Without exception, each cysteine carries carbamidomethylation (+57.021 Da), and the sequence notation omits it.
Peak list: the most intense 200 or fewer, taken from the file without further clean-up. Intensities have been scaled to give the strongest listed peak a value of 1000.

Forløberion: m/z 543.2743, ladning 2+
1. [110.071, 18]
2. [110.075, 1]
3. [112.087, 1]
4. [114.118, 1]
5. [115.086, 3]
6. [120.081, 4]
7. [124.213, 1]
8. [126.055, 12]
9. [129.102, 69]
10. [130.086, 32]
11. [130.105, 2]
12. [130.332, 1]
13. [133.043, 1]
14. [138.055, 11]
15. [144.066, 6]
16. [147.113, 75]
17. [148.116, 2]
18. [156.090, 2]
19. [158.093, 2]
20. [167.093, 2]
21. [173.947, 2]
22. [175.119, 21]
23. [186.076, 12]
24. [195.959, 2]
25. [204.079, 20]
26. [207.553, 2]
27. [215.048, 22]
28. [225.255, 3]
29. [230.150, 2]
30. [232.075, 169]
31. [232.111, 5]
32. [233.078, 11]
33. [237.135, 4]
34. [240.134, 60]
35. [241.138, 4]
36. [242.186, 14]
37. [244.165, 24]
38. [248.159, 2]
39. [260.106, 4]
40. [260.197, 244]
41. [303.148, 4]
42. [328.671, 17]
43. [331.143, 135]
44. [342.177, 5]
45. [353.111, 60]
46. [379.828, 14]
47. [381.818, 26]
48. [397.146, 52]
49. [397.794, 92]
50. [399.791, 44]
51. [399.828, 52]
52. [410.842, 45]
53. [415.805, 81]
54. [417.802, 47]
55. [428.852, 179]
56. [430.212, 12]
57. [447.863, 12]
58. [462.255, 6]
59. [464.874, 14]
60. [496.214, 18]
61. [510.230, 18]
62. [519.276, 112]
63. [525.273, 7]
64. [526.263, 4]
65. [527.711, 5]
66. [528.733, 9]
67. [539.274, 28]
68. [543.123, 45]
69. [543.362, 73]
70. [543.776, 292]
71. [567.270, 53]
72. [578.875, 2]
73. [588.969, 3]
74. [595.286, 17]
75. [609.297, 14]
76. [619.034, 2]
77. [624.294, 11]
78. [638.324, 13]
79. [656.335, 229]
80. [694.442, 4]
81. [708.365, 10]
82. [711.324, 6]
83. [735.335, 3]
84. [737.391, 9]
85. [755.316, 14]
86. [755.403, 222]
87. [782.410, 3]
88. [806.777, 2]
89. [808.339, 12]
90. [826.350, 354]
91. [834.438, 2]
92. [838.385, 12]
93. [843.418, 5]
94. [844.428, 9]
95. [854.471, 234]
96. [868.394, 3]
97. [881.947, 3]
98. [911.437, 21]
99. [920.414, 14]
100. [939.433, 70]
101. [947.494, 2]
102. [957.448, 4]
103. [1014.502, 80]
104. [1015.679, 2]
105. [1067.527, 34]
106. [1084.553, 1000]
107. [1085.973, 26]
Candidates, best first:
1. ACVVHGSDLK (99%)
Modifications: only the fixed ones
Molecular formula: C45H76N14O15S
Calculated mass: 1084.5335 Da
Backbone bonds with an ion: 9 of 9
Measured neutral mass: 1084.534 Da
Order taken from the database: none
Assignments: 110.071 = imm(H), 129.102 = y1-H2O, 130.086 = y1-NH3, 130.105 = y1-H2O isotope, 133.043 = imm(C(cam)), 147.113 = y1, 148.116 = y1 isotope, 204.079 = a2, 232.075 = b2, 232.111 = internal CV-CO, 233.078 = b2 isotope, 237.135 = internal VH, 242.186 = y2-H2O, 260.106 = internal CV, 260.197 = y2, 303.148 = a3, 328.671 = y6 2+, 331.143 = b3, 397.146 = internal HGSD, 430.212 = b4, 462.255 = y4, 519.276 = y5, 539.274 = a5, 567.270 = b5, 624.294 = b6, 638.324 = y6-H2O, 656.335 = y6, 711.324 = b7, 737.391 = y7-H2O, 755.403 = y7, 808.339 = b8-H2O, 826.350 = b8, 854.471 = y8, 911.437 = a9, 939.433 = b9, 1014.502 = y9

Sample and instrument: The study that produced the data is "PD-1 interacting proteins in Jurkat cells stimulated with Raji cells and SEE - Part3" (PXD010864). The sample material stems from Homo sapiens. The sample: strain: Jurkat T cells with Raji B cells; material: cell lysate; extract: Strep-Tactin affinity purification of PD-1 complexes. Enzyme used for proteolysis: trypsin. The mass spectrometer used for acquisition was Orbitrap Fusion Lumos. Fragment peaks have been charge-reduced to 1+ wherever their charge could be determined.